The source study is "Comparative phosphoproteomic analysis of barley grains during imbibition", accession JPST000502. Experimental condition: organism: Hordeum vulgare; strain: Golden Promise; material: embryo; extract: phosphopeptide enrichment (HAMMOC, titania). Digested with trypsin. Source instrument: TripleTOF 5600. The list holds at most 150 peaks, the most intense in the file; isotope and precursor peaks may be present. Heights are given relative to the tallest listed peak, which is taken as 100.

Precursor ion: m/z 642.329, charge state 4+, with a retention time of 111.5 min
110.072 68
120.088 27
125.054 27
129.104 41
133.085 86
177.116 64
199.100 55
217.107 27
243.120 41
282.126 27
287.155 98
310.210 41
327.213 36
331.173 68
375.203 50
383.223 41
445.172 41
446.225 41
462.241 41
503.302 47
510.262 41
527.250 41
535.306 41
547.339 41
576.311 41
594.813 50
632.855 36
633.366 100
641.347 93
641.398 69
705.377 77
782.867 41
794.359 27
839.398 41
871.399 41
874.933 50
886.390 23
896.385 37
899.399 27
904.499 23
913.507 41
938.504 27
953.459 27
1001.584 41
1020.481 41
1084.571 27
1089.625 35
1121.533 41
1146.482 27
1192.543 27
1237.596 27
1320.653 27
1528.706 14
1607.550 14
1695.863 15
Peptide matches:
1. NIIHGSDGPETAKDEIALWFQPK, high
Mods: none
Formula: C116H176N30O36
Bonds covered: 10 of 22
Assignments: 705.377 [y5], 110.072 [imm H], 874.933 [b17 2+], 129.104 [y1-H2O], 446.225 [b9 2+], 535.306 [b5], 782.867 [b15 2+], 839.398 [b16 2+], 1020.481 [b10], 1121.533 [b11], 1192.543 [b12], 1320.653 [b13]